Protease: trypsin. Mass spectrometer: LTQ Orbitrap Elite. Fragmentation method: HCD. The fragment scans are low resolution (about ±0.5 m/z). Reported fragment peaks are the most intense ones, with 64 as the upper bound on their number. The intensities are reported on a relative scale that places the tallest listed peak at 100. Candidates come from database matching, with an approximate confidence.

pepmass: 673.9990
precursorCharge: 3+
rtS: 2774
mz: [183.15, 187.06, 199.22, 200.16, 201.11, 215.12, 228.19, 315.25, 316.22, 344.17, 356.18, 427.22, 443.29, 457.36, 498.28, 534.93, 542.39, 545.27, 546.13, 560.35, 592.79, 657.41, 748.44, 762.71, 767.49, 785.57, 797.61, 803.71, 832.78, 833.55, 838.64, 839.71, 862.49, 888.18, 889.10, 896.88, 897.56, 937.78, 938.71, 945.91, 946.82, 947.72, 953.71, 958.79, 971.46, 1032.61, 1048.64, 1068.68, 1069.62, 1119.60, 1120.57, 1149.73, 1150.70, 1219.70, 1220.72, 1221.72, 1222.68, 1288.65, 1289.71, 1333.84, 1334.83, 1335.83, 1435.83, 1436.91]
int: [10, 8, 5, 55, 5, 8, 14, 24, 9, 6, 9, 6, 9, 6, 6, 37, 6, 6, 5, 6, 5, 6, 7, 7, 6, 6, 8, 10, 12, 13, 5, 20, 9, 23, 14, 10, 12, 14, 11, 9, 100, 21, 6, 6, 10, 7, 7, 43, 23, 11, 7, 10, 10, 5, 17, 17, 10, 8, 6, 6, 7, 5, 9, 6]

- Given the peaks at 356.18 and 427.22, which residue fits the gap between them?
  The observed gap, 71.04, agrees with the residue mass of alanine (A), 71.04.

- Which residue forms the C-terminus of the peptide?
  K = lysine.

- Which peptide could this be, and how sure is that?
  NIQAASFGYPGFEDTFKK, probability 0.99

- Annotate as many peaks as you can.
  a2+ = 200.16, y9+ = 1068.68, y9++ = 534.93, y16-H2O++ = 888.18, y9+ isotope = 1069.62, b2+ = 228.19, b17++ = 937.78, y15++ = 832.78, y16++ = 896.88, y8+ = 971.46, y12+ = 1435.83, b3+ = 356.18, y14++ = 797.61, y11+ = 1288.65, b10-NH3+ = 1032.61, b4+ = 427.22, y6+ = 767.49, y11+ isotope = 1289.71, b5+ = 498.28, y12+ isotope = 1436.91

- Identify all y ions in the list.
  y6, y8, y9, y11, y12, y14, y15 and y16.

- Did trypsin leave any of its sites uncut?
  1, after K17.